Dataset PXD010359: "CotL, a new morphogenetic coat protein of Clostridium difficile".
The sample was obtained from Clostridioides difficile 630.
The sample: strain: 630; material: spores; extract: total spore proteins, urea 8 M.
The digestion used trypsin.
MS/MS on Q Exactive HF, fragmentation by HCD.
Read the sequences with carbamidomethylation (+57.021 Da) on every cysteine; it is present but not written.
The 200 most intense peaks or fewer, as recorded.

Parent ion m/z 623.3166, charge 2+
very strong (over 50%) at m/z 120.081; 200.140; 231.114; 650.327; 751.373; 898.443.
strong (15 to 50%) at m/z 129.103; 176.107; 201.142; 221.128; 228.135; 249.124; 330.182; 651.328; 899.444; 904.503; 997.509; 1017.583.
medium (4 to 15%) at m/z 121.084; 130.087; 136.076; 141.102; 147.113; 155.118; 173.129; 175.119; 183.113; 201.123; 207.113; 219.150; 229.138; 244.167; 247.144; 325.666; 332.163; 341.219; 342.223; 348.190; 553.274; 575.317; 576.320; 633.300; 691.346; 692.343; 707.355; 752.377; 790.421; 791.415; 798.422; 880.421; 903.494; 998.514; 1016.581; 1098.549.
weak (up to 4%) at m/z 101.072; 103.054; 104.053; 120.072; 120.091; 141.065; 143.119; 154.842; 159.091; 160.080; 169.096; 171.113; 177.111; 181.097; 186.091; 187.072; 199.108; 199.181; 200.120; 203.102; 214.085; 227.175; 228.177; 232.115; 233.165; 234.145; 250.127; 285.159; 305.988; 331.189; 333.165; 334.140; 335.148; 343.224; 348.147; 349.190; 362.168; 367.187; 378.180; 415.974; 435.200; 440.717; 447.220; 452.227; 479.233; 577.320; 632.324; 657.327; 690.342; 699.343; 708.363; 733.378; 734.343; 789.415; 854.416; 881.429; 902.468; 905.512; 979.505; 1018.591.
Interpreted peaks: y5 = 650.327, y7 = 898.443, imm F = 120.081, b2-H2O = 231.114, y6 = 751.373, y8 = 997.509, b2 = 249.124, b3-H2O = 330.182, a2 = 221.128, y7 iso1 = 899.444, y5 iso1 = 651.328, imm Y = 136.076, y8 iso1 = 998.514, y6 iso1 = 752.377, int. TV-CO = 173.129, b3 = 348.190, y5-NH3 = 633.300, int. VF-CO = 219.150, y1 = 175.119, int. TV-H2O = 183.113, y5++ = 325.666, imm F iso1 = 121.084, int. VF = 247.144, int. TV = 201.123, y9 = 1098.549, y4 = 553.274, b2-H2O iso1 = 232.115, y7-H2O++ = 440.717, b3 iso1 = 349.190, int. TP = 199.108, b2 iso1 = 250.127, int. TP-H2O = 181.097, y6-NH3 = 734.343, y6-H2O++ = 367.187, int. PTY = 362.168, y8-H2O = 979.505, y3 = 452.227, y3-NH3 = 435.200, int. TP-CO = 171.113
Top candidate: FTVFTPTYNR
Confidence: 0.99
Modifications: none; Chemical formula: C59H84N14O16; Backbone bonds with an ion: 8 of 9; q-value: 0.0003; Protein: Glycosyl transferase, family 2 (CD630_27730, Q183K8); Taxon: Clostridioides difficile